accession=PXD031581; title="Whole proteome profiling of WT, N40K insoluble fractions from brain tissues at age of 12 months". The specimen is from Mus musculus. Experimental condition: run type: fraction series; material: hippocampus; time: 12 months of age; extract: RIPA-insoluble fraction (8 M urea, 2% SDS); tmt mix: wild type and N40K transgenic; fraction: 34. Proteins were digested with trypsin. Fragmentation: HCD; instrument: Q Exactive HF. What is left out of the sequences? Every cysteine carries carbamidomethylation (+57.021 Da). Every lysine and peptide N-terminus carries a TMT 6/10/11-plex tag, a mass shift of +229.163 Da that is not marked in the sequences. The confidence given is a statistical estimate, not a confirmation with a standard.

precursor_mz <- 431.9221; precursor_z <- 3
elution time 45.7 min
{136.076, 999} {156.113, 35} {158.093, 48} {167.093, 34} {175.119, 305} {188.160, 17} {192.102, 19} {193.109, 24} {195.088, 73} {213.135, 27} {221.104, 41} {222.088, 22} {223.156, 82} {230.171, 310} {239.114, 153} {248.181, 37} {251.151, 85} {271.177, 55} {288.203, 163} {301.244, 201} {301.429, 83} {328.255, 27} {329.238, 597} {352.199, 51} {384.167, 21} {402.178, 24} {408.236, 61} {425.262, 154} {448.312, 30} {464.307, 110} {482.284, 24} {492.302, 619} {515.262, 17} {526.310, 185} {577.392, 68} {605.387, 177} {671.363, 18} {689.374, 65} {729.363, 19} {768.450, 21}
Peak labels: immonium Y at 136.076, y1-NH3 at 158.093, y1 at 175.119, y3++ at 213.135, internal-TH-H2O at 221.104, internal-HL-CO at 223.156, intact tag at 230.171, internal-TH at 239.114, internal-HL at 251.151, y2-NH3 at 271.177, y2 at 288.203, a1 at 301.244, b1 at 329.238, internal-THL at 352.199, internal-YTH-H2O at 384.167, internal-YTH at 402.178, y3-NH3 at 408.236, y3 at 425.262, a2 at 464.307, b2 at 492.302, internal-LYTH at 515.262, y4 at 526.310, a3 at 577.392, b3 at 605.387, y5-H2O at 671.363, y5 at 689.374, b4 at 768.450
Candidate: VYLYTHLR
Certainty: 99%
Mods: only the fixed ones
Molecular formula: C59[13C]4H97N14[15N]O14
Calculated monoisotopic mass: 1292.7444 Da
Order not fixed by the main ion series: none